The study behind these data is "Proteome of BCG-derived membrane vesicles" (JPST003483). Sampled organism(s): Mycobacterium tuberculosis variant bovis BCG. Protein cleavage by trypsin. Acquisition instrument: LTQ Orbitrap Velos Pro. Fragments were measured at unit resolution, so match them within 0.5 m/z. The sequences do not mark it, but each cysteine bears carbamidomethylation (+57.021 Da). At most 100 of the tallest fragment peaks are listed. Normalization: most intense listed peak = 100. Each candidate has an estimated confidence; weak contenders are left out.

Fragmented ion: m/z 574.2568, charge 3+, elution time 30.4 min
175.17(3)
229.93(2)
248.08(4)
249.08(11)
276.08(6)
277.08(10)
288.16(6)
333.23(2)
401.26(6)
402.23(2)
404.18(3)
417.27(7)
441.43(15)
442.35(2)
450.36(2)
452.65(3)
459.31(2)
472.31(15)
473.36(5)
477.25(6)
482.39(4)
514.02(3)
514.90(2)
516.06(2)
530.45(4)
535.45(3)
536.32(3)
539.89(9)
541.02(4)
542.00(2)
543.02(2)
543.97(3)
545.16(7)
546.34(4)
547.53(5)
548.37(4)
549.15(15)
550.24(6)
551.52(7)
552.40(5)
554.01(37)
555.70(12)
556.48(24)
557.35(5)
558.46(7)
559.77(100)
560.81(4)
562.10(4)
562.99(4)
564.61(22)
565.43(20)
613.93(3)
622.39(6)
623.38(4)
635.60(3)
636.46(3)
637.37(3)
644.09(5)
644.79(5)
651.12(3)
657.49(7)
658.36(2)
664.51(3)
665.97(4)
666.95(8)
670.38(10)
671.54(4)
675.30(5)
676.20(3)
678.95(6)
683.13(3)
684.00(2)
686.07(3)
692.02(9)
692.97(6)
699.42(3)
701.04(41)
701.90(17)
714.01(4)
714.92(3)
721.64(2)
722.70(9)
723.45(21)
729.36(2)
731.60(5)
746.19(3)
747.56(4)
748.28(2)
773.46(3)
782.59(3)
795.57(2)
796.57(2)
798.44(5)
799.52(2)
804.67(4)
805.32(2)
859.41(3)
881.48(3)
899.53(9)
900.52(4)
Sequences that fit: {"LYISDTAAPNAFATGR plus an iron(III) ion in place of three protons (+52.911 Da), site not determined": "toss-up"}
Peaks accounted for: a2 249.08 | b2 277.08 | y14++ 722.70 | b4 477.25 | y6 622.39 | b6 746.19 | y4 404.18 | y1 175.17 | y3 333.23